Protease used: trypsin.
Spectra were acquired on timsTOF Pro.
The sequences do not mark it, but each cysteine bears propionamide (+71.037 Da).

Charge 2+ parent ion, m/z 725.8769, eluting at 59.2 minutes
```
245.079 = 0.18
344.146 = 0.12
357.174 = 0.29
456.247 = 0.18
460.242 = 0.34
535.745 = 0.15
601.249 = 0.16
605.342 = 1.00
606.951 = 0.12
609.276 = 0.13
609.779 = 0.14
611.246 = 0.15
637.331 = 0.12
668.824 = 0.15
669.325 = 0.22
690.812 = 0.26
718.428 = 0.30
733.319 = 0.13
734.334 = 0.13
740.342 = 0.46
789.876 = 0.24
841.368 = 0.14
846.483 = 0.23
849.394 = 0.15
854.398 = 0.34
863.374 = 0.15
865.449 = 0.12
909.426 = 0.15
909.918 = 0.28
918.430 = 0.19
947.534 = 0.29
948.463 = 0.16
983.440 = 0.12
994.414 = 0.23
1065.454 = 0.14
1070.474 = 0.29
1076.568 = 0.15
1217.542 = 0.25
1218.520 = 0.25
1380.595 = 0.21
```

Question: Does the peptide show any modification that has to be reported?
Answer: No modification to report.

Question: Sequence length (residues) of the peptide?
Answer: The peptide has 12 residues.

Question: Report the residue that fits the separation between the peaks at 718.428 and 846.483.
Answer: The distance between the peaks is 128.055, which fits the residue mass of glutamine (Q), 128.059.

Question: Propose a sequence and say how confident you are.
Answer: LSCETQLPVSFR
Certainty: 0.99

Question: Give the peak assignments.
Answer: 605.342 = y5, 669.325 = y11²⁺, 718.428 = y6, 733.319 = b6, 846.483 = y7, 947.534 = y8, 1076.568 = y9

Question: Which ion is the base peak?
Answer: m/z 605.342 is identified as y5, representing the last 5 residues (PVSFR), charge 1+.

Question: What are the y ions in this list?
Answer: y5, y6, y7, y8, y9 and y11.

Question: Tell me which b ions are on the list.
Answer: b6.

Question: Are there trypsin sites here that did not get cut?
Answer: Count: 0.